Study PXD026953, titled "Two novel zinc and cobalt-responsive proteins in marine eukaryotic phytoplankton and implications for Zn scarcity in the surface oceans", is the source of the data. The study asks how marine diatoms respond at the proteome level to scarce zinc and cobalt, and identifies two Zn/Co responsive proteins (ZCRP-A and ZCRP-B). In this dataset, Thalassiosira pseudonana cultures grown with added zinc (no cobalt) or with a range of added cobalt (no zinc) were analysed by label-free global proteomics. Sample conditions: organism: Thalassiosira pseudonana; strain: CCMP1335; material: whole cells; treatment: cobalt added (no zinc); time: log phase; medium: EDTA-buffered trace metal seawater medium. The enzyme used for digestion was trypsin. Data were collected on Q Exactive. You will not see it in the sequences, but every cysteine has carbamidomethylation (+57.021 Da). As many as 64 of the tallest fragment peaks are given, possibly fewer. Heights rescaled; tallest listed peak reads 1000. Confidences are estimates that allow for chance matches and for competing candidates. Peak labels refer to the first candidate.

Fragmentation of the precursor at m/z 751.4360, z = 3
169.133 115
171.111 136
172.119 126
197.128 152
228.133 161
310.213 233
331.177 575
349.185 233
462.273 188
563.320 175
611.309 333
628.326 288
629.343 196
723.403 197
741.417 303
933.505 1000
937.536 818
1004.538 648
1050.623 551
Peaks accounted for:
m/z 349.185: y2
m/z 462.273: y3
m/z 563.320: y4
m/z 933.505: y8
m/z 1004.538: y9
m/z 171.111: b2
m/z 628.326: b6
m/z 741.417: b7
m/z 937.536: b9
m/z 1050.623: b10
m/z 331.177: y2-H2O
m/z 611.309: b6-NH3
m/z 723.403: b7-H2O
m/z 169.133: int(PV-CO)
m/z 197.128: int(PV)
m/z 228.133: int(NL)
m/z 310.213: int(IPV)
Peptide call: IGTENLIPVLVVAGALETLW[Oxidation]K
Match confidence: fair, 75%
Neutral mass: 2251.286 Da